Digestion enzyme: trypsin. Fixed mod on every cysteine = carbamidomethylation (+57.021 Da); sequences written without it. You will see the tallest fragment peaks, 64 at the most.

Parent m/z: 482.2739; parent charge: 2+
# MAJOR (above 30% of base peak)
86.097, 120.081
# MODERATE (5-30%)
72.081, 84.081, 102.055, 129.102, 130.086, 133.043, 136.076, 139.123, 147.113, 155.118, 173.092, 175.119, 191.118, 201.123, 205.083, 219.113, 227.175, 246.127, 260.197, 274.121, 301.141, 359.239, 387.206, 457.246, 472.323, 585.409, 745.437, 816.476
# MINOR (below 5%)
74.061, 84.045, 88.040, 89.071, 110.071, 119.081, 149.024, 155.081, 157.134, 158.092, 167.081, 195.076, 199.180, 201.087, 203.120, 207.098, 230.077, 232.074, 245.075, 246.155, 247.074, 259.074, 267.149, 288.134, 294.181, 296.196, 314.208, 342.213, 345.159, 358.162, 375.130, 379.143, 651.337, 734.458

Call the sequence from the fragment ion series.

Precursor m/z 482.2739, charge 2+, neutral mass 962.533 Da.

Beginning at water plus a proton (19.018), read the y ions from the C-terminus:
y1 175.119: +156.101 = R
y2 246.155: +71.036 = A
y3 359.239: +113.084 = L/I
y4 472.323: +113.084 = L/I
y5 585.409: +113.086 = L/I
y6 745.437: +160.028 = C(+57.02)
y7 816.476: +71.039 = A
Last y ion to whole peptide (MH+): 147.06 = F

Reading from the N-terminal end, the b series starts at a proton (1.007):
b2 219.113: +218.106 = possibly A + F
b3 379.143: +160.030 = C(+57.02)

Match: FACILLAR, calculated mass 962.537 Da. Note that the steps do not separate L from I.

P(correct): 99%
Fragment matches: 120.081 [immonium F], 86.097 [immonium L/I], 472.323 [y4], 745.437 [y6], 191.118 [a2], 133.043 [immonium C(cam)], 175.119 [y1], 246.127 [int CI-CO], 585.409 [y5], 816.476 [y7], 359.239 [y3], 219.113 [b2], 274.121 [int CI], 387.206 [int CIL], 227.175 [int IL], 379.143 [b3], 199.180 [int IL-CO], 246.155 [y2], 158.092 [y1-NH3], 342.213 [y3-NH3], 232.074 [int AC], 345.159 [int ACI]